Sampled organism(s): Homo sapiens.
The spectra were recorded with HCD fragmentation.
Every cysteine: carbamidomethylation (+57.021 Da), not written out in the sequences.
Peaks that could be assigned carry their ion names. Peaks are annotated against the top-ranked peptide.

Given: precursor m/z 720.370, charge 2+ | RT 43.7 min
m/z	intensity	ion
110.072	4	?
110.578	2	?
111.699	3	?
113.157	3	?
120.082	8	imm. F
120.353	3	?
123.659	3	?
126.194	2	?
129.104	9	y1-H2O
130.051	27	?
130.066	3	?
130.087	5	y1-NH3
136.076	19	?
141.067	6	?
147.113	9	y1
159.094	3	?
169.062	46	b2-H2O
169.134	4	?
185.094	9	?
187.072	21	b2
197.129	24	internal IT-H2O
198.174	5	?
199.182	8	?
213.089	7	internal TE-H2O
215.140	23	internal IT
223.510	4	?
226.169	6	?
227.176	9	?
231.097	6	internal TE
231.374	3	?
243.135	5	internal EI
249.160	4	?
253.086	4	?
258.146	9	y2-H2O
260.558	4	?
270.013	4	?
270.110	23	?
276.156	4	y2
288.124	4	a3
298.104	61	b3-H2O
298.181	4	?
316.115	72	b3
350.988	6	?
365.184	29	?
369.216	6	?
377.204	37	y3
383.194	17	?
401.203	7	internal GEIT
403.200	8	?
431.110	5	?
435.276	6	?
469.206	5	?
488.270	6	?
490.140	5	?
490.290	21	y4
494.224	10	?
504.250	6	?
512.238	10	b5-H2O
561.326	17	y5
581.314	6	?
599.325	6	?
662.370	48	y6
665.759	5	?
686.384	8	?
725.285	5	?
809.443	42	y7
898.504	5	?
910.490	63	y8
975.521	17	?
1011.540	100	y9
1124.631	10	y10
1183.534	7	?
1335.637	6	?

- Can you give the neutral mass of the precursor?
  That works out to 1438.725 Da: (m/z − 1.00728) × 2.

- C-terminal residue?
  Lysine, K.

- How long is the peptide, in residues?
  It contains 13 residues.

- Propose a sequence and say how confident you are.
  EGEITTFTALTEK
Probability correct: 0.99
Also possible: none found

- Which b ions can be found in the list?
  b2 and b3.

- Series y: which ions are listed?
  y1, y2, y3, y4, y5, y6, y7, y8, y9 and y10.